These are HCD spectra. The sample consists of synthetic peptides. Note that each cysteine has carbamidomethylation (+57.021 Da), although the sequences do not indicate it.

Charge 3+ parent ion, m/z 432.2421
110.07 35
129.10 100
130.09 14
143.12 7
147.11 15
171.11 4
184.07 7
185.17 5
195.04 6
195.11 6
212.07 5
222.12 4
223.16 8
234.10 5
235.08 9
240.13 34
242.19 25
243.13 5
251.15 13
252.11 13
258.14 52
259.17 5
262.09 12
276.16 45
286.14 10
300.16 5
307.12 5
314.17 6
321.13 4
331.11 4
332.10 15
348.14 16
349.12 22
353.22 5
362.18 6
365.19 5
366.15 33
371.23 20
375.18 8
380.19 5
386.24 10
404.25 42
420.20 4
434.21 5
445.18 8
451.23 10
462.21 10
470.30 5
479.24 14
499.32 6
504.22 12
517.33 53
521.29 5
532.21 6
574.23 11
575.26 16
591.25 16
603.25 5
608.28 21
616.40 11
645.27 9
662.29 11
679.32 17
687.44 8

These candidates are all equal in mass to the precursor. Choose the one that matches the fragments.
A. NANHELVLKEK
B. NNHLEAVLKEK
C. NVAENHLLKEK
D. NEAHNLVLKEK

B
Matched b and y ion counts: 7 for A, 11 for B, 5 for C and 7 for D.

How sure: high, 98%
Ions assigned: {"imm. H": 110.07, "y1-18": 129.10, "y1-17": 130.09, "internal-AV-28": 143.12, "y1": 147.11, "internal-AV": 171.11, "b2-17": 212.07, "internal-HL-28": 223.16, "internal-LK": 242.19, "internal-LE": 243.13, "internal-HL": 251.15, "internal-NH": 252.11, "y2-18": 258.14, "y4(2+)": 259.17, "y2": 276.16, "internal-EAV": 300.16, "internal-LEA": 314.17, "b3-18": 348.14, "b3-17": 349.12, "internal-LKE-18": 353.22, "internal-HLE-18": 362.18, "internal-NHL": 365.19, "b3": 366.15, "internal-LKE": 371.23, "internal-HLE": 380.19, "y3-18": 386.24, "y3": 404.25, "internal-HLEA": 451.23, "b4-17": 462.21, "internal-VLKE": 470.30, "b4": 479.24, "y4-18": 499.32, "y4": 517.33, "b5-17": 591.25, "b5": 608.28, "y5": 616.40, "b6-17": 662.29, "b6": 679.32, "y6": 687.44}